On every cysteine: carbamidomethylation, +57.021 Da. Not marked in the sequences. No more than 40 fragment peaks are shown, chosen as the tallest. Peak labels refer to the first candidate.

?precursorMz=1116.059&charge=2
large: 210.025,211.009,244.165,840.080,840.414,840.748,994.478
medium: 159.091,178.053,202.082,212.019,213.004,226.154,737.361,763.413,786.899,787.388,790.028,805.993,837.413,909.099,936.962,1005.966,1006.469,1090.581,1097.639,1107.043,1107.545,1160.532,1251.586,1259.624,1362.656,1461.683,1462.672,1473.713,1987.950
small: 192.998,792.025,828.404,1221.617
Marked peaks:
mz,ion
244.165,y2
763.413,b7
1090.581,b10
1221.617,b11
1473.713,b13
737.361,b13++
786.899,b14++
837.413,b15++
936.962,b17++
1987.950,b18
994.478,b18++
226.154,y2-H2O
828.404,b15-H2O++
1107.043,precursor-H2O++
1107.545,precursor-NH3++
Top candidate: [Gln->pyro-Glu]-QLVARPDVVEMHDVTAQDPK
P(correct): 90%
Mods: cyclisation to pyroglutamate on the N-terminus; Formula: C96H155N27O32S; Calculated monoisotopic mass: 2230.1052 Da; Intensity explained: 30%; Stretches of unproven order: Q1-D7, V8-E10, H12-D13, A16-Q17, P19-K20

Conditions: The study covers Homo sapiens and Mus musculus. Enzyme: trypsin. Measurements were performed with Q Exactive as the instrument.